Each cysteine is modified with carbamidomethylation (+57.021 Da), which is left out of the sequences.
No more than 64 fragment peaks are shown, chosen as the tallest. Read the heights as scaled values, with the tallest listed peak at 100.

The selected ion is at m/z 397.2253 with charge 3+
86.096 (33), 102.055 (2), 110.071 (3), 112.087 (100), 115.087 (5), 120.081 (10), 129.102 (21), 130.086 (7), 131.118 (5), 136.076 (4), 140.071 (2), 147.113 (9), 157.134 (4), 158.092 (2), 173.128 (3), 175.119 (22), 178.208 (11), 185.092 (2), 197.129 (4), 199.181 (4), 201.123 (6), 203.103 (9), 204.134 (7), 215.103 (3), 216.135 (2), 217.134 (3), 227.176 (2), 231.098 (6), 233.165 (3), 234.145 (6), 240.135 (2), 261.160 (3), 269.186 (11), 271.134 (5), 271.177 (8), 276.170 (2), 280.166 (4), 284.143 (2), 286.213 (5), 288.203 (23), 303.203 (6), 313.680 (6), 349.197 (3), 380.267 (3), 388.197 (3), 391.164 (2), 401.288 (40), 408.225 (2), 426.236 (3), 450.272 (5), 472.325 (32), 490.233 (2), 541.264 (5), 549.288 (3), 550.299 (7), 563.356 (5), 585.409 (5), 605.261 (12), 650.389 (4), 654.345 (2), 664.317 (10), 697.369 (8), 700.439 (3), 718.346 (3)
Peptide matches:
* M(+15.99)DKVDLAILR (confident)
Modified residues: oxidation on M1 | Molecular formula: C51H92N14O16S | Theoretical neutral mass: 1188.6536 Da | Precursor mass error: +0.4 ppm | Order not shown by the fragments: M1-K3
Annotated peaks: y1 +R at 175.119 | y2 +L at 288.203 | y3 +I at 401.288 | y4 +A at 472.325 | y5 +L at 585.409 | y6 +D at 700.439 | b3 +M(+15.99)DK at 391.164 | b4 +V at 490.233 | b5 +D at 605.261 | b6 +L at 718.346 | y1-NH3 at 158.092 | y2-NH3 at 271.177 | b4-CH4SO at 426.236 | b5-CH4SO at 541.264 | b6-CH4SO at 654.345 | Imm-L/I at 86.096 | Imm-R-NH3 at 112.087

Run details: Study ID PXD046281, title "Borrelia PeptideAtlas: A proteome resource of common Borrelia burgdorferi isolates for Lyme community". Species: Borreliella burgdorferi. Sample conditions: run type: fraction series; strain: B31-5A4; extract: total proteome, high pH reversed-phase fractionation; fraction: fraction 5.